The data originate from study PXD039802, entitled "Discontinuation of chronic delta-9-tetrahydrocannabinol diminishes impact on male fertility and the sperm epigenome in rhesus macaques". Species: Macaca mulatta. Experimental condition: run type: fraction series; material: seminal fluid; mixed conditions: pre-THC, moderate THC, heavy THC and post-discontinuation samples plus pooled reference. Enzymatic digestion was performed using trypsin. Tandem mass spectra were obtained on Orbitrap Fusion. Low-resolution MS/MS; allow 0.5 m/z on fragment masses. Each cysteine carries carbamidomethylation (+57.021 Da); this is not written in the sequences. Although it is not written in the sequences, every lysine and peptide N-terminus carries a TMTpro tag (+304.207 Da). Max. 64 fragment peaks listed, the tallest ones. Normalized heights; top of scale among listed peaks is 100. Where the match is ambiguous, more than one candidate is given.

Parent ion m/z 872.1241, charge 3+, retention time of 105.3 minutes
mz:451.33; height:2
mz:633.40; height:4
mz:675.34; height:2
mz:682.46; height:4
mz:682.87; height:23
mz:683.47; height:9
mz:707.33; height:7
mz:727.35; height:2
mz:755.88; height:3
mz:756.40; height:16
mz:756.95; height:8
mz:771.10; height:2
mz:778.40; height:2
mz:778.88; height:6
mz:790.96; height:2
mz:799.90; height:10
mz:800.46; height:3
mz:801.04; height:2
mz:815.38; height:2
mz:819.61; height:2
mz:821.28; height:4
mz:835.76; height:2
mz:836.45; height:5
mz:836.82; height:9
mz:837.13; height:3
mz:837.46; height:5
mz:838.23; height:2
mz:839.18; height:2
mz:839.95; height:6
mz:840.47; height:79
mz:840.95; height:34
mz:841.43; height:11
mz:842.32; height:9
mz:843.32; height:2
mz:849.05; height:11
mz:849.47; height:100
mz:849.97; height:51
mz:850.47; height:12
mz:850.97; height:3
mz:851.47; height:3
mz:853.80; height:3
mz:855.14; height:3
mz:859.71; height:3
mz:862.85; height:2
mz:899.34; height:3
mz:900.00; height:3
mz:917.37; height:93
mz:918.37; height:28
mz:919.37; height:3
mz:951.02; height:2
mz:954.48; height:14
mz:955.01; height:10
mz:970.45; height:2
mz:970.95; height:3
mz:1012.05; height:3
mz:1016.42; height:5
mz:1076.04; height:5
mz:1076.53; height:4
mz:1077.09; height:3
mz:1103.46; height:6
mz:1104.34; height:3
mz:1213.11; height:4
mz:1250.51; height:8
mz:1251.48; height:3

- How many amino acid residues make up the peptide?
  Length: 21 residues.

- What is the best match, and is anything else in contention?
  SLGLPENHIVFSVPIDQCIDG
How sure: 99%

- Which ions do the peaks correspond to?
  {"675.34": "b4", "682.87": "b10²⁺", "707.33": "y6", "756.40": "b11²⁺", "799.90": "b12²⁺", "840.47": "b13-H2O²⁺", "849.47": "b13²⁺", "899.34": "y8-H2O", "917.37": "y8", "918.37": "y8 iso1", "954.48": "b15²⁺", "970.45": "y17²⁺", "1012.05": "b16²⁺", "1016.42": "y9", "1076.04": "b17²⁺", "1103.46": "y10", "1104.34": "y10 iso1", "1250.51": "y11", "1251.48": "y11 iso1"}

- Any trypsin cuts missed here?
  None were missed.